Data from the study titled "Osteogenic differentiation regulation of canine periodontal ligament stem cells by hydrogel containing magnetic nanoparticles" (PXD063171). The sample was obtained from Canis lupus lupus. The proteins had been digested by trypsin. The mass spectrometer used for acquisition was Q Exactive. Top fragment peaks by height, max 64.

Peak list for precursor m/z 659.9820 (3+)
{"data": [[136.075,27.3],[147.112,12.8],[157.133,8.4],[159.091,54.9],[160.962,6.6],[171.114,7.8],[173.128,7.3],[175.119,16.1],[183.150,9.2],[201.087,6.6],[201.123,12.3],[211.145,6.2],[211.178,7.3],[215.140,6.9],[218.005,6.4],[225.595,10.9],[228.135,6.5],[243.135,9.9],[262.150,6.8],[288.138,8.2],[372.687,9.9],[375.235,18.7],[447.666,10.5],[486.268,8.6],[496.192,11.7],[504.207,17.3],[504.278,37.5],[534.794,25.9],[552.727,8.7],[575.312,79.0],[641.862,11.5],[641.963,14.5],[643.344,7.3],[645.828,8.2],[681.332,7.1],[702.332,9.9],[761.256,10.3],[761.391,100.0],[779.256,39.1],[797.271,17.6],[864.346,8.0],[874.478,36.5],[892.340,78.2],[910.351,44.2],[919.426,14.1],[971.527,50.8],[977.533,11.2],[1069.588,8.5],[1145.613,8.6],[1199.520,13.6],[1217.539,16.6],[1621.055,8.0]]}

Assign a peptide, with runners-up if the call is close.
EGADDGHDLPPLWAELSR
Assignment confidence: 99%

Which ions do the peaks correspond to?
- y1 +R, 175.119
- y2 +S, 262.150
- y3 +L, 375.235
- y4 +E, 504.278
- y5 +A, 575.312
- y6 +W, 761.391
- y7 +L, 874.478
- y8 +P, 971.527
- y8^2, 486.268
- y9^2 +P, 534.794
- b8, 797.271
- b9 +L, 910.351
- b10^2 +P, 504.207
- b11^2 +P, 552.727
- b12 +L, 1217.539
- y6-NH3^2, 372.687
- b8-H2O, 779.256
- b9-H2O, 892.340
- b12-H2O, 1199.520
- int LS-CO, 173.128
- int LP-CO, 183.150
- int AE, 201.087
- int LS, 201.123
- int LP, 211.145
- int EL-CO, 215.140
- int EL, 243.135
- immonium W, 159.091

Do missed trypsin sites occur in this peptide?
Missed cleavages: none.

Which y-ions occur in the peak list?
y1, y2, y3, y4, y5, y6, y7, y8 and y9.

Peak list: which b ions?
b8, b9, b10, b11 and b12.

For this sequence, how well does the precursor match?
Theory gives m/z 659.9815; the error is then +0.7 ppm.